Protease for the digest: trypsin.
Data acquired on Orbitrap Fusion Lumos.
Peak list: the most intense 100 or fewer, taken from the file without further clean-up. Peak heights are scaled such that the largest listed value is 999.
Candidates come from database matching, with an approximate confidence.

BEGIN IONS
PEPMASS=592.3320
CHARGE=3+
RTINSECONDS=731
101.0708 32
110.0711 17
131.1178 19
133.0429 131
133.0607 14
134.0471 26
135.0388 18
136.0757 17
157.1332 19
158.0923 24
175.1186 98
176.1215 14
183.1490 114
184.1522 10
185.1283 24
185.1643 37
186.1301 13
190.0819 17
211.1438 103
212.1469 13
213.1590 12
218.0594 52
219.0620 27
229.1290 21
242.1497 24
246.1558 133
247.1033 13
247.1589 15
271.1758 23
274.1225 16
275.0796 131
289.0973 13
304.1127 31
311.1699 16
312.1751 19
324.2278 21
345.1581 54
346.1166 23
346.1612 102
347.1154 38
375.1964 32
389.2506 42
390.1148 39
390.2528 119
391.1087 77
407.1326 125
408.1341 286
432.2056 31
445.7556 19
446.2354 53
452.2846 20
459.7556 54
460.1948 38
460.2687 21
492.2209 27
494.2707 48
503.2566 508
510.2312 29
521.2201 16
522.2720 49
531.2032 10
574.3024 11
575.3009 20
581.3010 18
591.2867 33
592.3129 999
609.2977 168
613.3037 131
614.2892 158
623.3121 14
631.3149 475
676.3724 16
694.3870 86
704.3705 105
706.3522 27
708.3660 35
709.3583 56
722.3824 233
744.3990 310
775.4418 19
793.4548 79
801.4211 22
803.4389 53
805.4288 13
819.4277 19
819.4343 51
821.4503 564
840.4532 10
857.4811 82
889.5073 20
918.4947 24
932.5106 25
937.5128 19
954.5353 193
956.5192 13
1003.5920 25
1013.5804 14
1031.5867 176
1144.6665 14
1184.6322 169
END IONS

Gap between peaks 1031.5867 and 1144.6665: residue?
That is a gap of 113.0798, so it matches leucine or isoleucine (L/I) (residue mass 113.0841).

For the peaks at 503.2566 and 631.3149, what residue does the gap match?
The separation is 128.0583, consistent with glutamine (Q) at residue mass 128.0586.

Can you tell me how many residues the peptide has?
17 residues long.

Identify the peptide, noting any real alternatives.
VIDGHSLVPLLQGAEAR
Reliability: near certain, 99%

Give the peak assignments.
821.4503 (b_8), 503.2566 (y_5), 631.3149 (y_6), 744.3990 (y_7), 722.3824 (b_7), 954.5353 (y_9), 1031.5867 (b_10), 609.2977 (b_6), 614.2892 (y_6-NH3), 246.1558 (y_2), 613.3037 (y_6-H2O), 183.1490 (int PL-CO), 704.3705 (b_7-H2O), 211.1438 (int PL), 175.1186 (y_1), 694.3870 (a_7), 857.4811 (y_8), 793.4548 (a_8), 459.7556 (b_9++), 803.4389 (b_8-H2O), 446.2354 (y_4), 185.1643 (a_2), 375.1964 (y_3), 101.0708 (Q immonium), 1003.5920 (a_10), 242.1497 (int LQ), 918.4947 (b_9), 158.0923 (y_1-NH3), 324.2278 (int PLL), 229.1290 (y_2-NH3), 452.2846 (int PLLQ), 937.5128 (y_9-NH3), 581.3010 (a_6), 110.0711 (H immonium), 247.1589 (y_2 iso1), 1144.6665 (b_11), 1013.5804 (b_10-H2O), 176.1215 (y_1 iso1), 212.1469 (int PL iso1), 213.1590 (b_2), 840.4532 (y_8-NH3), 184.1522 (int PL-CO iso1)

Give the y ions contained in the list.
y1, y2, y3, y4, y5, y6, y7, y8 and y9.